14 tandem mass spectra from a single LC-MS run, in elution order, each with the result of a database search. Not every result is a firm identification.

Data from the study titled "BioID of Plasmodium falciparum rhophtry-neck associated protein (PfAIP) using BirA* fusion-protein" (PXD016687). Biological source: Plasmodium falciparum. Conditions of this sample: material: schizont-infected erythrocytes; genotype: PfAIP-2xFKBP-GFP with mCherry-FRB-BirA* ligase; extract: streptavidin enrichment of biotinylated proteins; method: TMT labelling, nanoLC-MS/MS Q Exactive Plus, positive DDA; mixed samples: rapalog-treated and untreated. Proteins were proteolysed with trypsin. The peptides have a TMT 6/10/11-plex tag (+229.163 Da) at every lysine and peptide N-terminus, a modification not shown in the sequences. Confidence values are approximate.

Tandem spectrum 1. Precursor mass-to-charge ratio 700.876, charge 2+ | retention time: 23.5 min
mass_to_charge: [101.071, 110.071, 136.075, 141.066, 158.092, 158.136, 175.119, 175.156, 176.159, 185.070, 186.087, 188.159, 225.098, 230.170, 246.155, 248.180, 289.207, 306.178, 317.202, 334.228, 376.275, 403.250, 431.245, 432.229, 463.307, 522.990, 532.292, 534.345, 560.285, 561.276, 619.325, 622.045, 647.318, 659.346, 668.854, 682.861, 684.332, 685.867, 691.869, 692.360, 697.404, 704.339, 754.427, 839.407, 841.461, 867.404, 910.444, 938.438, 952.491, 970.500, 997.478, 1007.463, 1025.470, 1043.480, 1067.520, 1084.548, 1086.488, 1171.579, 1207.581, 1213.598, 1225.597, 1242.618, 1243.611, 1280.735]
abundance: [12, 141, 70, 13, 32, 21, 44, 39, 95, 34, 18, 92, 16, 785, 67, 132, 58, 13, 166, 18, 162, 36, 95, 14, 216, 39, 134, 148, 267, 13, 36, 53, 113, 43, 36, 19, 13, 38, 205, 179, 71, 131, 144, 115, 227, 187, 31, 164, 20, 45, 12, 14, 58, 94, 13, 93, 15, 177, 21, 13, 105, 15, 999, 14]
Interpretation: SNESGYASK 0.99
Taxon: Plasmodium falciparum
What each peak is:
Y immonium	136.075
whole tag	230.170
a1	289.207
b1	317.202
y1	376.275
a2	403.250
b2	431.245
y2	463.307
a3	532.292
y3	534.345
b3	560.285
a4	619.325
b4	647.318
prec-H2O++	691.869
prec-NH3++	692.360
y4	697.404
b5	704.339
y5	754.427
a6	839.407
y6	841.461
b6	867.404
a7	910.444
b7	938.438
y7-H2O	952.491
y7	970.500
a8	997.478
b8-H2O	1007.463
b8	1025.470
y8-NH3	1067.520
y8	1084.548

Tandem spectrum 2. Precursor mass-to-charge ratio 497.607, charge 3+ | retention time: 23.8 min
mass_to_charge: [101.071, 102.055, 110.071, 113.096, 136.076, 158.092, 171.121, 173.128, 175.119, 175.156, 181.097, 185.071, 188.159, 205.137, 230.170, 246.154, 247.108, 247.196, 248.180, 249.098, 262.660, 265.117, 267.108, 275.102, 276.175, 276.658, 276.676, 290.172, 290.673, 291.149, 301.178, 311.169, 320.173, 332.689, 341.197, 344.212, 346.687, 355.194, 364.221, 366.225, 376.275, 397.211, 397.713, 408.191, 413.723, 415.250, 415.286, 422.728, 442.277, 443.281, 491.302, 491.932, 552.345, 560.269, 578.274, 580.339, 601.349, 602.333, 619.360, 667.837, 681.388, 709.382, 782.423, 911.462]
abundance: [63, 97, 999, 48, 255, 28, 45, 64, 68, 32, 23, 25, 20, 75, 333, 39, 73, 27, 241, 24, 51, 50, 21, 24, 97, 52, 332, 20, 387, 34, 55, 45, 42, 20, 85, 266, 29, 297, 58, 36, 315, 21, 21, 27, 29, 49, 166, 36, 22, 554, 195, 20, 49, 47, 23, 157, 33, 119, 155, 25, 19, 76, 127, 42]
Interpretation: NVHEYQDK 0.99
What each peak is:
Q immonium	101.071
E immonium	102.055
H immonium	110.071
Y immonium	136.076
whole tag	230.170
y2++	246.154
internal-HE-H2O	249.098
internal-HE	267.108
b3++	290.673
y3-H2O++	301.178
b1	344.212
b4++	355.194
y1	376.275
a2	415.286
b2	443.281
y2	491.302
prec-NH3+++	491.932
a3	552.345
b3	580.339
y3-H2O	601.349
y3-NH3	602.333
y3	619.360
a4	681.388
b4	709.382
y4	782.423
y5	911.462

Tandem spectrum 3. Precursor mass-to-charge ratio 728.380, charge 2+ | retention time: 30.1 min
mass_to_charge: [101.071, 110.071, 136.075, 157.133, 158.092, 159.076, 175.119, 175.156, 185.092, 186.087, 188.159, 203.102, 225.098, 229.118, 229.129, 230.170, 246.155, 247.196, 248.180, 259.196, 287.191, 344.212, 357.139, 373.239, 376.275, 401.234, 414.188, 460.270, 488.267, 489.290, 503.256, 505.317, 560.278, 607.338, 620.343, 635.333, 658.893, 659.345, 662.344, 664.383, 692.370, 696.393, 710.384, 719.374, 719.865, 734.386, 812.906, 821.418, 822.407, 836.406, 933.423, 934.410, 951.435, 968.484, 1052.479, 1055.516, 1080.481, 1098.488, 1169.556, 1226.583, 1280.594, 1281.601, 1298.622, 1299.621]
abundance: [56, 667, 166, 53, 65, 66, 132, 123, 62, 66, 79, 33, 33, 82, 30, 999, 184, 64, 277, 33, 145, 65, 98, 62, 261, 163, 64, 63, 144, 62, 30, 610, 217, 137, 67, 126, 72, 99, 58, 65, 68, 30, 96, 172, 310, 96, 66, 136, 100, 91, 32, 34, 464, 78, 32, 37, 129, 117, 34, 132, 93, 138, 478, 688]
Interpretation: GNSFSNDEK 0.99
Taxon: Plasmodium falciparum
What each peak is:
whole tag	230.170
a1	259.196
b1	287.191
a2	373.239
y1	376.275
b2	401.234
a3	460.270
b3	488.267
y2	505.317
a4	607.338
y3	620.343
b4	635.333
prec-H2O++	719.374
prec-NH3++	719.865
y4	734.386
y5	821.418
b6	836.406
b7-H2O	933.423
b7-NH3	934.410
b7	951.435
y6	968.484
a8	1052.479
y7	1055.516
b8	1080.481
y8	1169.556

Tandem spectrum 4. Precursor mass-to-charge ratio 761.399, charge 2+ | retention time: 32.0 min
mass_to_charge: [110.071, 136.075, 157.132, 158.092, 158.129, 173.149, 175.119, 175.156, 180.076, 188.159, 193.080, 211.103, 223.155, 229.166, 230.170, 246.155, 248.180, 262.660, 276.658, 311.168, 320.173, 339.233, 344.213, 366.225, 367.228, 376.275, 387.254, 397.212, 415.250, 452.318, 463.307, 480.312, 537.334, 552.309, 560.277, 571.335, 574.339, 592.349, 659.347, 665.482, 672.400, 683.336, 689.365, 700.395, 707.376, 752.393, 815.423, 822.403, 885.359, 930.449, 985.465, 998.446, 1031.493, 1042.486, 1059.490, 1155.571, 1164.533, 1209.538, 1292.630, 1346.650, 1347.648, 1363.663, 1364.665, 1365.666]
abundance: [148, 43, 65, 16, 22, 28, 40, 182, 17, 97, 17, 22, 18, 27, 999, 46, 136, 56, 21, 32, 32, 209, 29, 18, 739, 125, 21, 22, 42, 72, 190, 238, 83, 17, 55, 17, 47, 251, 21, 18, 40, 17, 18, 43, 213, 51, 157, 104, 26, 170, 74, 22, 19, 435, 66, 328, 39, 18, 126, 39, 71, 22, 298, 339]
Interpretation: HIGYDDESK 0.99
Taxon: Plasmodium falciparum
What each peak is:
H immonium	110.071
Y immonium	136.075
whole tag	230.170
a1	339.233
b1	367.228
y1	376.275
a2	452.318
y2	463.307
b2	480.312
b3	537.334
y3-H2O	574.339
y3	592.349
a4	672.400
y4-H2O	689.365
b4	700.395
y4	707.376
prec-H2O++	752.393
b5	815.423
y5	822.403
b6	930.449
y6	985.465
a7	1031.493
y7	1042.486
b7	1059.490
y8	1155.571

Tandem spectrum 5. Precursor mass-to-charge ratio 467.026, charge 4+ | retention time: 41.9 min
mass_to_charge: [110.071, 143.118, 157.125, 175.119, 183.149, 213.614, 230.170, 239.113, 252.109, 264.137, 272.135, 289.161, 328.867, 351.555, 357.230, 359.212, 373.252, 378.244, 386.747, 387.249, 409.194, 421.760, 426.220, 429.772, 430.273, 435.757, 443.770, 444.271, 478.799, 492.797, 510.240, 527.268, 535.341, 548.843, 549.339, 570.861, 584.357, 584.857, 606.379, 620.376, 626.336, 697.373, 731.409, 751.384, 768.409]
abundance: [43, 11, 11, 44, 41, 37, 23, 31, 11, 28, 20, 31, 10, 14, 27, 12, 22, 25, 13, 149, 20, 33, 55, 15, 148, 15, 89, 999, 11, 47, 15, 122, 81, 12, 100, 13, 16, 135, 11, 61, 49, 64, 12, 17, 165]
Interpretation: EGKNPIAAVTHNR 0.99
What each peak is:
H immonium	110.071
y1	175.119
y3++	213.614
whole tag	230.170
internal-TH	239.113
internal-HN	252.109
y4++	264.137
y2-NH3	272.135
y2	289.161
b1	359.212
b3-H2O++	378.244
b3++	387.249
y3-NH3	409.194
y3	426.220
b4-NH3++	435.757
b4++	444.271
b5++	492.797
y4-NH3	510.240
y4	527.268
b6++	549.339
b7++	584.857
b8++	620.376
y5	626.336
y6	697.373
y7-NH3	751.384
y7	768.409

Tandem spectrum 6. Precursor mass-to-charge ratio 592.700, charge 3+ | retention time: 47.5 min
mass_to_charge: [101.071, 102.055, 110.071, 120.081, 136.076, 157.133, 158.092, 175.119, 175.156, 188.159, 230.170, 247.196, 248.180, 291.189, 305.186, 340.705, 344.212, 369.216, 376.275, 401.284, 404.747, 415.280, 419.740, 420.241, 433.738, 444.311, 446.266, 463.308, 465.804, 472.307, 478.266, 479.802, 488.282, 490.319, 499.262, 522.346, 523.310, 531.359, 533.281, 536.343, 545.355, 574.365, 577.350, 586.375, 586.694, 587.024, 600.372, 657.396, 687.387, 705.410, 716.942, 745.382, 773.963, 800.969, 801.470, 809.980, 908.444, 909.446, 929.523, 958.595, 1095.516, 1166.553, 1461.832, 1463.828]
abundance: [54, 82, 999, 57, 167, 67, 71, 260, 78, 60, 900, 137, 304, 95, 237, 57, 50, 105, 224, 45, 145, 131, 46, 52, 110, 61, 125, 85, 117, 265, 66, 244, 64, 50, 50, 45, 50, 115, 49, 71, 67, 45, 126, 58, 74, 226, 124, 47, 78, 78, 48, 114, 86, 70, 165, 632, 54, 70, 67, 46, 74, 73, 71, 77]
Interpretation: KIEELQNSK 0.99
What each peak is:
Q immonium	101.071
E immonium	102.055
whole tag	230.170
y1	376.275
b3++	415.280
y2	463.308
b4++	479.802
b5++	536.343
y3	577.350
prec-H2O+++	586.694
prec-NH3+++	587.024
b6++	600.372
b7++	657.396
y4	705.410
y5-NH3	801.470
y6-H2O	929.523
b4	958.595

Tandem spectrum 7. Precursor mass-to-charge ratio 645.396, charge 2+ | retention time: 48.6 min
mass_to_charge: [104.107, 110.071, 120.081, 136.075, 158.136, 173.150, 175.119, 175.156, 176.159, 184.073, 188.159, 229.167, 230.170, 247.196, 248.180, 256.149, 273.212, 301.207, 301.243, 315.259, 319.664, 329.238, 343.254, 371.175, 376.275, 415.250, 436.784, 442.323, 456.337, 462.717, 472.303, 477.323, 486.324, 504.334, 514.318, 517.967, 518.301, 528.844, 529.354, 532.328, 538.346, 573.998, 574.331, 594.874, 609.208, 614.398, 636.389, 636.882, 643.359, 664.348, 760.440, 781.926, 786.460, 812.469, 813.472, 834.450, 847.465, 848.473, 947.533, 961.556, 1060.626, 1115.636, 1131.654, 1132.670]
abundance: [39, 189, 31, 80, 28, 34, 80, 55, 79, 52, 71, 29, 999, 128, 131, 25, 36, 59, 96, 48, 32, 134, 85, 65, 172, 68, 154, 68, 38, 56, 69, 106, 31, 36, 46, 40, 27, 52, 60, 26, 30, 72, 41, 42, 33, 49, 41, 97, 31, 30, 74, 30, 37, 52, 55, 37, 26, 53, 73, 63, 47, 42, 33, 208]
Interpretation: LLNSEQK 0.80
What each peak is:
whole tag	230.170
a1	315.259
b1	343.254
y1	376.275
b2	456.337
y2-H2O	486.324
y2	504.334
prec-H2O++	636.389
prec-NH3++	636.882
b5	786.460
y5	834.450
y6	947.533

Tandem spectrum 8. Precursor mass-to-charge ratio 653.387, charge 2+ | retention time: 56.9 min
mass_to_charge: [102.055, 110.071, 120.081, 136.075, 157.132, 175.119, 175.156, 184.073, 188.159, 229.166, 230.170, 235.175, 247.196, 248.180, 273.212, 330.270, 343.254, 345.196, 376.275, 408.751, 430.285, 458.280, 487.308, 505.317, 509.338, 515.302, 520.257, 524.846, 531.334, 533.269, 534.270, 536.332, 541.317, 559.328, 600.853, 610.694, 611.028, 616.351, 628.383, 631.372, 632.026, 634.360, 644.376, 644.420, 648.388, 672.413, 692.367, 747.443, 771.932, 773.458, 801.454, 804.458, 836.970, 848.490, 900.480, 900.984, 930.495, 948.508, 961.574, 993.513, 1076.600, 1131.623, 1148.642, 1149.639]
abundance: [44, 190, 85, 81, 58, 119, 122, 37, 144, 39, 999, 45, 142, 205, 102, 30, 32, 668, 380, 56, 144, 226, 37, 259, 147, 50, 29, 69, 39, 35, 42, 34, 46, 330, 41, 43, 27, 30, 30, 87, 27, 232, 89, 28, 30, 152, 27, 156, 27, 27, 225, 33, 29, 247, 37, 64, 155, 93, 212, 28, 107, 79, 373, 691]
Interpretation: DITIEEK 0.99
Taxon: Plasmodium falciparum
What each peak is:
E immonium	102.055
whole tag	230.170
b1	345.196
y1	376.275
a2	430.285
b2	458.280
y2-H2O	487.308
y2	505.317
a3	531.334
b3-H2O	541.317
b3	559.328
y3-H2O	616.351
y3	634.360
prec-H2O++	644.376
a4	644.420
b4	672.413
y4	747.443
a5	773.458
b5	801.454
y5	848.490
b6	930.495
y6	961.574

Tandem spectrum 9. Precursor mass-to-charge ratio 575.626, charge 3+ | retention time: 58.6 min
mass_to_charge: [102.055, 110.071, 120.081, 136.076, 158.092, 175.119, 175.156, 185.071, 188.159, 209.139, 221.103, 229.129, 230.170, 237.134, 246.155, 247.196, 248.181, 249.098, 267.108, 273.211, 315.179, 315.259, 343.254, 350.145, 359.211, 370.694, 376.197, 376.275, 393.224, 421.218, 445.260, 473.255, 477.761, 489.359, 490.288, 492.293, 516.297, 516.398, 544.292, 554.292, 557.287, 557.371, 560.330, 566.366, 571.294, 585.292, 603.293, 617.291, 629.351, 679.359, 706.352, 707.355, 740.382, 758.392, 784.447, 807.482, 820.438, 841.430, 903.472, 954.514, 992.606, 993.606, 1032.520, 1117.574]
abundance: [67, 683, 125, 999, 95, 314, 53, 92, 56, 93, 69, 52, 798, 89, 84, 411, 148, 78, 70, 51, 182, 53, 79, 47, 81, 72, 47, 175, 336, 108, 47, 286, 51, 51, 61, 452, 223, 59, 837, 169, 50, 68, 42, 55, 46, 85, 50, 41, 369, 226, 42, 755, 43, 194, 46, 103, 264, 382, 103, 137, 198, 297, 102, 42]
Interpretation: ENAYLM[Oxidation]EHVFAR 0.99
Taxon: Plasmodium falciparum
What each peak is:
E immonium	102.055
H immonium	110.071
F immonium	120.081
Y immonium	136.076
y1-NH3	158.092
y1	175.119
internal-HV-CO	209.139
y2-NH3	229.129
whole tag	230.170
internal-HV	237.134
y2	246.155
internal-EH-H2O	249.098
internal-EH	267.108
y5++	315.179
b1	359.211
y6-H2O++	370.694
y3-NH3	376.197
y3	393.224
a2	445.260
b2	473.255
y4	492.293
a3	516.297
b3	544.292
prec-CH4SO+++	554.292
b8++	617.291
y5	629.351
a4	679.359
b4	707.355
y6-H2O	740.382
y6	758.392
b5	820.438
y7-CH4SO	841.430
b6-CH4SO	903.472
y8-CH4SO	954.514
b7-CH4SO	1032.520
y9-CH4SO	1117.574

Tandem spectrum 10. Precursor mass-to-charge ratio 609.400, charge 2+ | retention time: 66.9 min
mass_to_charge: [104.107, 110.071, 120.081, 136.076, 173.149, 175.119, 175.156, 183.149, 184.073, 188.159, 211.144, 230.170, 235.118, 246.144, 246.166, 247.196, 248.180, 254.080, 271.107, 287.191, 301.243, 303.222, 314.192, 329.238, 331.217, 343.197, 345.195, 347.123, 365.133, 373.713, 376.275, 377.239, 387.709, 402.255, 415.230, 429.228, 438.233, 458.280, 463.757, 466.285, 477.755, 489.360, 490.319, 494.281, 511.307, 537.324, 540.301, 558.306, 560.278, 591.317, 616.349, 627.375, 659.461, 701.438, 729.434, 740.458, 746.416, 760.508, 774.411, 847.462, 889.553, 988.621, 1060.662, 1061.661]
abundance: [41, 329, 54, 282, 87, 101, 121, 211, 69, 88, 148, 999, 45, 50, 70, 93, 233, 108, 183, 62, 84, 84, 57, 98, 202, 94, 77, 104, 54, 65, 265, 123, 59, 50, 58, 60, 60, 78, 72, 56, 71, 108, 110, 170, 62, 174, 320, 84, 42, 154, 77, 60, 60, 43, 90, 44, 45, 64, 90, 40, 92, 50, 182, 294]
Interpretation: VETGILK 0.90
Taxon: Plasmodium falciparum
What each peak is:
whole tag	230.170
a1	301.243
b1	329.238
y1	376.275
b2	458.280
y2	489.360
b4	616.349
y4	659.461
a5	701.438
b5	729.434
y5	760.508
y6	889.553

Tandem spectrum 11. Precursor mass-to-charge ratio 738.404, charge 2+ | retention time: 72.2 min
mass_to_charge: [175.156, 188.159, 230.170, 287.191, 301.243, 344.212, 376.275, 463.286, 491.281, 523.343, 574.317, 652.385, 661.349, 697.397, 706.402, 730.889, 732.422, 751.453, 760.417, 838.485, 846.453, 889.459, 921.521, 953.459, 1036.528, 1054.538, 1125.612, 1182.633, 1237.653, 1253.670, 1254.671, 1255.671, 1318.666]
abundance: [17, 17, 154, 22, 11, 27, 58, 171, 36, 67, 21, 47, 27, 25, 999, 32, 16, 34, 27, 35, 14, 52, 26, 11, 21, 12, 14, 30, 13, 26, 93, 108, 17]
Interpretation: GGFM[Oxidation]SVEFK 0.99
Taxon: Plasmodium falciparum
What each peak is:
whole tag	230.170
b1	287.191
b2	344.212
y1	376.275
a3	463.286
b3	491.281
y2	523.343
b4-CH4SO	574.317
y3	652.385
b5-CH4SO	661.349
prec-CH4SO++	706.402
y4	751.453
b6-CH4SO	760.417
y5	838.485
b7-CH4SO	889.459
y6-CH4SO	921.521
b7	953.459
b8-CH4SO	1036.528
y8-CH4SO	1125.612

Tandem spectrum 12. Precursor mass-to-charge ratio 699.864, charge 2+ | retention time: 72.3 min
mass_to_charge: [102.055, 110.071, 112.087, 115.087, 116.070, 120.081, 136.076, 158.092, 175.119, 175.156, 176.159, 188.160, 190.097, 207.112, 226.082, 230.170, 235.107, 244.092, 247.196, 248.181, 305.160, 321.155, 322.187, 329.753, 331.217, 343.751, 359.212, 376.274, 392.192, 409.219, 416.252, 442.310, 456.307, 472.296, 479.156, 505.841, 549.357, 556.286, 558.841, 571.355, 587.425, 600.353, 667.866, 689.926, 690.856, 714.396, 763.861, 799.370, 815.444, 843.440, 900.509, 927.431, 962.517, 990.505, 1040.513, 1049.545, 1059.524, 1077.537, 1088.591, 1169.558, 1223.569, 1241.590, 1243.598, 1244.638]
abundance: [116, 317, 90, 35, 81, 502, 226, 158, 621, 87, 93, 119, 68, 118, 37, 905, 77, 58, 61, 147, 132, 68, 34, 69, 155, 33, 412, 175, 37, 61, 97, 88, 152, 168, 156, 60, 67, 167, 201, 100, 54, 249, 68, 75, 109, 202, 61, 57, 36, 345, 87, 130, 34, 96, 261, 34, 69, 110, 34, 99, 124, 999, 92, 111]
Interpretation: EIQNEFSFR 0.99
Taxon: Plasmodium falciparum
What each peak is:
E immonium	102.055
R-NH3 immonium	112.087
F immonium	120.081
y1-NH3	158.092
y1	175.119
internal-FS-CO	207.112
internal-NE-H2O	226.082
whole tag	230.170
internal-FS	235.107
internal-NE	244.092
y2-NH3	305.160
y2	322.187
a1	331.217
b1	359.212
y3-NH3	392.192
y3	409.219
b2	472.296
y4	556.286
b3	600.353
prec-H2O++	690.856
b4	714.396
y6	799.370
a5	815.444
b5	843.440
y7	927.431
a6	962.517
b6	990.505
y8	1040.513
a7	1049.545
b7-H2O	1059.524
b7	1077.537

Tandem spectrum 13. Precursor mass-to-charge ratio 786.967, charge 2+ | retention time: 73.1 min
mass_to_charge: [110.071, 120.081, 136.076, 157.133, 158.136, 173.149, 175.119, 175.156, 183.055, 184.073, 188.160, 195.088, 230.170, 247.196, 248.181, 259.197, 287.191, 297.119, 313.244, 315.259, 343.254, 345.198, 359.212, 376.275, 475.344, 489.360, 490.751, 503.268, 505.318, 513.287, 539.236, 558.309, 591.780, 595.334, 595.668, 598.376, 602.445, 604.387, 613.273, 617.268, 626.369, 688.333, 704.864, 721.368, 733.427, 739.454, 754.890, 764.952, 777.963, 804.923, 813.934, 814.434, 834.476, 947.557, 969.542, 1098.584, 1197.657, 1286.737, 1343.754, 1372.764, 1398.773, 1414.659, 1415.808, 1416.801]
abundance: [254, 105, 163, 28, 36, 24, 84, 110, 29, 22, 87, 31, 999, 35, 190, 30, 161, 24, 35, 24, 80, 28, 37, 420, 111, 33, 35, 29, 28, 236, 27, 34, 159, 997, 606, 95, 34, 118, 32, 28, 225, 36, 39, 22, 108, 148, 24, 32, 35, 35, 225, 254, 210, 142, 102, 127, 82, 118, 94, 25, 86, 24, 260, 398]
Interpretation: GPEIITEEVK 0.99
What each peak is:
whole tag	230.170
a1	259.197
b1	287.191
y1	376.275
y2	475.344
b3	513.287
a4	598.376
y3	604.387
b4	626.369
y4	733.427
b5	739.454
prec-H2O++	777.963
y5	834.476
y6	947.557
b7	969.542
b8	1098.584
b9	1197.657
y9	1286.737

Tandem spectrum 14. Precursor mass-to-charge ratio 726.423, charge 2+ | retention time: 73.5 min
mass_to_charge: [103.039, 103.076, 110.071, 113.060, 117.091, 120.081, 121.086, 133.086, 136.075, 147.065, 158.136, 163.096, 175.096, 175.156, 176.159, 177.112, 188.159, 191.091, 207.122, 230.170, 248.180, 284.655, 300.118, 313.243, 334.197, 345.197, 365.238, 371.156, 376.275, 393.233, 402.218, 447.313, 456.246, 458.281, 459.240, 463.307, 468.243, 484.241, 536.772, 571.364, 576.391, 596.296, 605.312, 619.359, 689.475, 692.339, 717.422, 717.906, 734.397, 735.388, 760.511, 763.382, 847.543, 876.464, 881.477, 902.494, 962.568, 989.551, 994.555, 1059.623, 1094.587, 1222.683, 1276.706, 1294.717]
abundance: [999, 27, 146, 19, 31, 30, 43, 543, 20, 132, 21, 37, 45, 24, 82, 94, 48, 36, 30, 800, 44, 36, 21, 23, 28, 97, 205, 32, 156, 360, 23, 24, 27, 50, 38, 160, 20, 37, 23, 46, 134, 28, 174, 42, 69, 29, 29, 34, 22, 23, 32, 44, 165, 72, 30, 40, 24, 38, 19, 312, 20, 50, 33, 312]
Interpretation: YPDSALLSK 0.90
Taxon: Plasmodium falciparum
What each peak is:
Y immonium	136.075
whole tag	230.170
internal-PDS	300.118
a1	365.238
internal-PDSA	371.156
y1	376.275
b1	393.233
y2	463.307
internal-PDSAL	484.241
y3	576.391
b3	605.312
y4	689.475
b4	692.339
prec-H2O++	717.422
a5	735.388
y5	760.511
b5	763.382
y6	847.543
b6	876.464
y7	962.568
b7	989.551
y8	1059.623